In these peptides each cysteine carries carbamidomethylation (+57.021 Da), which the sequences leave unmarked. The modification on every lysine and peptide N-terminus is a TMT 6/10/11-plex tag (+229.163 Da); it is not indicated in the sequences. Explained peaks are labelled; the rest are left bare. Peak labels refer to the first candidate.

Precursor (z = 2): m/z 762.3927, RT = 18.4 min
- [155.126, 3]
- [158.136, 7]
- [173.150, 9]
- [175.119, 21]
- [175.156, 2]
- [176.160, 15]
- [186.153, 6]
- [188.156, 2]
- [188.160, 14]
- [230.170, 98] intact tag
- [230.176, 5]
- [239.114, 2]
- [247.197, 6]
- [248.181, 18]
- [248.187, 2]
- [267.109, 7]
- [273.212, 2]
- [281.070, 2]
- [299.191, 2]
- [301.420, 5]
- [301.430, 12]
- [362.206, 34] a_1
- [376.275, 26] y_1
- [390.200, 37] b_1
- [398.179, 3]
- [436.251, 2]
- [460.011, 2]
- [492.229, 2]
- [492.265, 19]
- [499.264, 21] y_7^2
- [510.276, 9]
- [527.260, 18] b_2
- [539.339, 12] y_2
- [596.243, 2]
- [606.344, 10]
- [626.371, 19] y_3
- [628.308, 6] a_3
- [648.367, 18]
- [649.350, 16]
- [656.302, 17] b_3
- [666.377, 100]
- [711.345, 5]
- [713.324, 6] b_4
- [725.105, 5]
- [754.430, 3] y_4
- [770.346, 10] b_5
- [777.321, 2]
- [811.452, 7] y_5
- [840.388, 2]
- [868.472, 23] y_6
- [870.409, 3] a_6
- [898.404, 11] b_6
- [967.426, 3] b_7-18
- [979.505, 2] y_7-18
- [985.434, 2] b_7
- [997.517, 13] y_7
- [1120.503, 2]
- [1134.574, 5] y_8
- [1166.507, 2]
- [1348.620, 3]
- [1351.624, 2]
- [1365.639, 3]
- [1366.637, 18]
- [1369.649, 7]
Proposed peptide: CHEGGQSYK
Confidence: very strong
Molecular formula: C59[13C]8H104N16[15N]2O20S; Cleavages seen: 8 of 8; Protein's organism: Mus musculus; Stretches of unproven order: none

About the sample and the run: The sample comes from Mus musculus. Hippocampus extracted with RIPA; insoluble pellet in 8 M urea/2% SDS, in-gel digestion, TMT labeling, basic pH RP-HPLC into 80 fractions, 2.5 h C18 nanoLC gradient, Q Exactive HF data-dependent MS/MS. Recorded for this sample: run type: fraction series; material: hippocampus; time: 12 months of age; extract: RIPA-insoluble fraction (8 M urea, 2% SDS); tmt mix: wild type and N40K transgenic; fraction: 36. enzyme=trypsin. For these measurements the instrument was Q Exactive HF and fragmentation was done by HCD.